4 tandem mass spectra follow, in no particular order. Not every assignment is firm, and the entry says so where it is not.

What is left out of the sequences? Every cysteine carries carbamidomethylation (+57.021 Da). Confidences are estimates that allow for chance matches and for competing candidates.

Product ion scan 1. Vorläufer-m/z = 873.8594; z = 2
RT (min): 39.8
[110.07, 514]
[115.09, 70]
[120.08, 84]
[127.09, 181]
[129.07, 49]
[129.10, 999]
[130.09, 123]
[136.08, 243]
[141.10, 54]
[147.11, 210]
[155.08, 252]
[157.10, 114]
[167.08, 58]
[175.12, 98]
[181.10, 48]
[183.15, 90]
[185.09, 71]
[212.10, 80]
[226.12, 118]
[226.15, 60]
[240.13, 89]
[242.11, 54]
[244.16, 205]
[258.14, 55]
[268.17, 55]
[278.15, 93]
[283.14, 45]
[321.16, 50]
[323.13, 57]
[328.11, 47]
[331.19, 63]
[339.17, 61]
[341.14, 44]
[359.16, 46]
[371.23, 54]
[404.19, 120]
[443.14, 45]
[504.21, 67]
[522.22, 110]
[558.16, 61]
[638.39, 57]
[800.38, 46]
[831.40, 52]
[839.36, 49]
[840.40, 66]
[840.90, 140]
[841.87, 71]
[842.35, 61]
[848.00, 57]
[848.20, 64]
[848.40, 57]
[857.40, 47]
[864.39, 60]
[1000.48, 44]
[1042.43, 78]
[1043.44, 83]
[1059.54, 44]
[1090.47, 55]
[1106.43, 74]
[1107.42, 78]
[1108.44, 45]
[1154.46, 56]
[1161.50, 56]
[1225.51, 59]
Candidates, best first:
  N(deam)DKYAGEEGM(ox)IEDMK, leaning
  N(deam)DKYAGEEGMIEDM(ox)K, doubtful
Species: Homo sapiens
Observed mass: 1745.704 Da
Fragment matches for the first candidate: 129.10: y1-H2O | 136.08: imm Y | 147.11: y1 | 130.09: y1-NH3 | 522.22: b4 | 278.15: y2 | 841.87: p-CH4SO^2+ | 504.21: b4-H2O | 1225.51: b11 | 1161.50: y11-CH4SO | 1154.46: y10 | 1090.47: y10-CH4SO | 839.36: y7 | 359.16: b3 | 341.14: b3-H2O

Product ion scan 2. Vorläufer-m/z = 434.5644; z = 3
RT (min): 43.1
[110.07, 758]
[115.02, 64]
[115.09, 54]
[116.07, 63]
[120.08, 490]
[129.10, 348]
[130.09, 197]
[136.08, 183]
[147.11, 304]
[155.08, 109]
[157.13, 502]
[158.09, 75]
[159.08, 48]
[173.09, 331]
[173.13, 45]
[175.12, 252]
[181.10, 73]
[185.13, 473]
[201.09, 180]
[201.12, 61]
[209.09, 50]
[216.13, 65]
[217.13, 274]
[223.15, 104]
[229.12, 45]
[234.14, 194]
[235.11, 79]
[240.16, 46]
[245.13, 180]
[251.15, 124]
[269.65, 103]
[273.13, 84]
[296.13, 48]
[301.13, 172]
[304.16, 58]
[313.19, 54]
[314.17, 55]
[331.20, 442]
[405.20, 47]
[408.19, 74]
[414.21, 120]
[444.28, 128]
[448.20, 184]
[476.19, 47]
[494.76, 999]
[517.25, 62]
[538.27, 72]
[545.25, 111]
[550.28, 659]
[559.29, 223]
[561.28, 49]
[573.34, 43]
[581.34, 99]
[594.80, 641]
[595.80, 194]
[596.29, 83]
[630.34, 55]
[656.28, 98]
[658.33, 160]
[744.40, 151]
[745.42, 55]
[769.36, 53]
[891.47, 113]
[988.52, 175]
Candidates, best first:
  IAEPFYHLPSK, confident
Bonds covered: 10 of 10
Species: Homo sapiens
Observed mass: 1300.671 Da
Fragment matches: 494.76: y8^2+ | 110.07: imm H | 550.28: y9-H2O^2+ | 594.80: y10^2+ | 157.13: a2 | 120.08: imm F | 185.13: b2 | 331.20: y3 | 129.10: y1-H2O | 173.09: AE-CO internal | 147.11: y1 | 217.13: PF-CO internal | 559.29: y9^2+ | 130.09: y1-NH3 | 234.14: y2 | 448.20: FYH internal | 136.08: imm Y | 201.09: AE internal | 245.13: PF internal | 988.52: y8 | 301.13: YH internal | 658.33: PFYHL internal | 744.40: y6 | 444.28: y4 | 251.15: HL internal | 414.21: YHL internal | 891.47: y7 | 545.25: PFYH internal | 223.15: HL-CO internal | 581.34: y5 | 273.13: YH-CO internal | 408.19: PFY internal | 216.13: y2-H2O | 314.17: b3 | 313.19: y3-H2O | 561.28: FYHL internal

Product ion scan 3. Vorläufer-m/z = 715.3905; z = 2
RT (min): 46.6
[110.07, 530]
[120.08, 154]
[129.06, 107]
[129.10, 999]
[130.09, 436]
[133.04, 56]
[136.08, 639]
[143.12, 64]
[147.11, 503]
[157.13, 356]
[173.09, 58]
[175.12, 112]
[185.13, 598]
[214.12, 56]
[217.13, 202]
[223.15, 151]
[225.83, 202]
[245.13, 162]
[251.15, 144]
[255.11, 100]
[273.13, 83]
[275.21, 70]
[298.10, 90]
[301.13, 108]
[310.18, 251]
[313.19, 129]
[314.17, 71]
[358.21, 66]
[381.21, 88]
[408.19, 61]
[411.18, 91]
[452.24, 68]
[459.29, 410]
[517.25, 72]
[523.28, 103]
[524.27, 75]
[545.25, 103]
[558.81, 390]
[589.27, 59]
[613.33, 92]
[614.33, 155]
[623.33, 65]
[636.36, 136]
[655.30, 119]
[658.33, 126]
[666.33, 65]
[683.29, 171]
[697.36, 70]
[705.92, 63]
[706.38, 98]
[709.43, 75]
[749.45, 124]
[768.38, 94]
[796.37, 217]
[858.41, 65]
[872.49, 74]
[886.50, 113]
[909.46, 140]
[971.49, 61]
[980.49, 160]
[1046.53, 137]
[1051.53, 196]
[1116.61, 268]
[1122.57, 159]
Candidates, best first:
  IAEPFYHLPSKK, confident
Bonds covered: 8 of 11
Species: Homo sapiens
Observed mass: 1428.766 Da
Fragment matches: 129.10: y1-H2O | 136.08: imm Y | 185.13: b2 | 110.07: imm H | 147.11: y1 | 130.09: y1-NH3 | 459.29: y4 | 558.81: y9^2+ | 157.13: a2 | 1116.61: y9 | 217.13: PF-CO internal | 245.13: PF internal | 614.33: y10-H2O^2+ | 120.08: imm F | 223.15: HL-CO internal | 251.15: HL internal | 313.19: PSK internal | 658.33: PFYHL internal | 301.13: YH internal | 545.25: PFYH internal | 706.38: p-H2O^2+ | 273.13: YH-CO internal | 709.43: y6 | 872.49: y7 | 314.17: b3 | 275.21: y2 | 623.33: y10^2+ | 858.41: b7 | 408.19: PFY internal | 971.49: b8

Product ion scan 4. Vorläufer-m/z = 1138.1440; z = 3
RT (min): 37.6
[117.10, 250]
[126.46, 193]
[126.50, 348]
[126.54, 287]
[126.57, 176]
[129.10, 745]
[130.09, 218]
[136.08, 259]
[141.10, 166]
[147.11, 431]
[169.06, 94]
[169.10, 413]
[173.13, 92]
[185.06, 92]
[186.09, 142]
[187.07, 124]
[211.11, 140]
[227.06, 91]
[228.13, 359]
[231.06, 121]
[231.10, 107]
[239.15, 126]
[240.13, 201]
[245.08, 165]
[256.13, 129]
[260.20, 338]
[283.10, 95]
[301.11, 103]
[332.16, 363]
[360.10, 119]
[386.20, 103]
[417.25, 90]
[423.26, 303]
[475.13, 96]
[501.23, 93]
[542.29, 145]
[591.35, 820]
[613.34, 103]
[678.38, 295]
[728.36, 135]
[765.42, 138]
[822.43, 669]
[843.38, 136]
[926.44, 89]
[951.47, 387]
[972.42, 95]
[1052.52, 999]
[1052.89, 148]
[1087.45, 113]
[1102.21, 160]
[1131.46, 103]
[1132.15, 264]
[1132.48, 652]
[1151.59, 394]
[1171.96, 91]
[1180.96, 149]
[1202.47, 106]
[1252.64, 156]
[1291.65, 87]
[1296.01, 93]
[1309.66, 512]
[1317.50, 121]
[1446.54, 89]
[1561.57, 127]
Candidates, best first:
  VQKGEADDEDDDEDGQDNQGTVTEGSSPAYLK, confident
Bonds covered: 21 of 31
Species: Homo sapiens
Observed mass: 3411.410 Da
Fragment matches: 1052.52: y10 | 591.35: y5 | 129.10: y1-H2O | 822.43: y8 | 1132.48: p-NH3^3+ | 1309.66: y13 | 147.11: y1 | 169.10: PA internal | 1151.59: y11 | 951.47: y9 | 332.16: PAY internal | 228.13: b2 | 260.20: y2 | 423.26: y3 | 678.38: y6 | 1132.15: p-H2O^3+ | 136.08: imm Y | 130.09: y1-NH3 | 141.10: PA-CO internal | 245.08: DE internal | 1252.64: y12 | 1180.96: b22^2+ | 542.29: b5 | 186.09: GQ internal | 211.11: b2-NH3 | 843.38: b8 | 728.36: b7 | 256.13: SPA internal | 1561.57: b14 | 187.07: GE internal | 231.06: DD internal | 1317.50: b12 | 360.10: DDE internal | 1087.45: b10 | 231.10: TE internal | 1202.47: b11 | 386.20: KGEA internal | 301.11: DGQ internal | 475.13: DDED internal | 972.42: b9 | 169.06: GE-H2O internal | 1296.01: b24^2+ | 1171.96: b22-H2O^2+ | 227.06: DE-H2O internal | 926.44: y18^2+ | 1446.54: b13 | 1291.65: y13-H2O

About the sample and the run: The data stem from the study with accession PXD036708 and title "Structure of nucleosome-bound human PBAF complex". The sample originates from Homo sapiens. Structural study of the recombinant 13-subunit human PBAF chromatin remodeling complex bound to an in vitro acetylated nucleosome in the ADP-BeF3 state. Cross-linking mass spectrometry of the PBAF-nucleosome complex supported cryo-EM model building; the three runs are repeat injections of one cross-linked sample. Recorded for this sample: strain: Expi293F; material: purified recombinant PBAF complex bound to acetylated nucleosome; treatment: DSS cross-linking with ADP-BeF3. Protease: trypsin. Fragmentation was carried out by HCD, with Q Exactive as the instrument.